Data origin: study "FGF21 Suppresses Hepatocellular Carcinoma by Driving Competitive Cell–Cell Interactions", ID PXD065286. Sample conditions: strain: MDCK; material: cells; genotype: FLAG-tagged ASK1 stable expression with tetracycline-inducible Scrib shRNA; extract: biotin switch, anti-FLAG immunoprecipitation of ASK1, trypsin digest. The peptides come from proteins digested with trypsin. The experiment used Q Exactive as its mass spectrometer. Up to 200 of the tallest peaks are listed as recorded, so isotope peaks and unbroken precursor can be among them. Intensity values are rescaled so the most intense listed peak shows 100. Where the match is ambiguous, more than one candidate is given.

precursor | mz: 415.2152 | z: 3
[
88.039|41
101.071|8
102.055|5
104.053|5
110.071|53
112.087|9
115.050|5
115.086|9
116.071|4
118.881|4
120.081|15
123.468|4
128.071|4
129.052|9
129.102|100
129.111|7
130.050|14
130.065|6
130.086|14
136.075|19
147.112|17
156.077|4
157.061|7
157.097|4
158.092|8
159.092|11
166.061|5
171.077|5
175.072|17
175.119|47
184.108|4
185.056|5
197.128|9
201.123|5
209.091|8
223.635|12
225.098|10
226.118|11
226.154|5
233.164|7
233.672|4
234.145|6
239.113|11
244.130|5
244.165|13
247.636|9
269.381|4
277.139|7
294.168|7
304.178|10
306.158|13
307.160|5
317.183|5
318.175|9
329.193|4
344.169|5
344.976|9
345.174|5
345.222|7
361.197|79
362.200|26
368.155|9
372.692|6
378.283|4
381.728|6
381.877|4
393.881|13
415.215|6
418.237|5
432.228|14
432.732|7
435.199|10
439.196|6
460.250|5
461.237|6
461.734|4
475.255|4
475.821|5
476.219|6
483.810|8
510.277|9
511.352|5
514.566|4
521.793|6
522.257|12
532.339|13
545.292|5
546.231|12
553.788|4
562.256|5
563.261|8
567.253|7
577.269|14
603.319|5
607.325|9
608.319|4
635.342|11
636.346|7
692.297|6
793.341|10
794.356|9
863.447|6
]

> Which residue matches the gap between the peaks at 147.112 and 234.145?
The match is serine (S): gap 87.033, residue mass 87.032.

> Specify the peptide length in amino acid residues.
10 amino acid residues.

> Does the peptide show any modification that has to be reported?
Yep: oxidation on M8.

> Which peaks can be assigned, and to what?
88.039 is immonium D, 104.053 is immonium M, 110.071 is immonium H, 112.087 is immonium R-NH3, 129.102 is y1-H2O, 130.086 is y1-NH3, 147.112 is y1, 234.145 is y2, 277.139 is b2-NH3, 294.168 is b2, 317.183 is y3-CH4SO, 318.175 is b5++, 393.881 is precursor-CH4SO+++, 415.215 is precursor+++, 432.228 is b7++, 432.732 is b7++ M+1, 522.257 is b4, 545.292 is y5-CH4SO, 553.788 is y9++, 635.342 is b5, 636.346 is b5 M+1, 863.447 is b7

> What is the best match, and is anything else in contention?
HRPMLIDM(ox)SK
Probability: 0.99
Apparently also in the isolation window: THEAQIQEMR, charge 3, m/z 414.87; its peaks: 175.119 is y1, 239.113 is b2, 306.158 is y2, 368.155 is b3, 435.199 is y3, 563.261 is y4, 567.253 is b5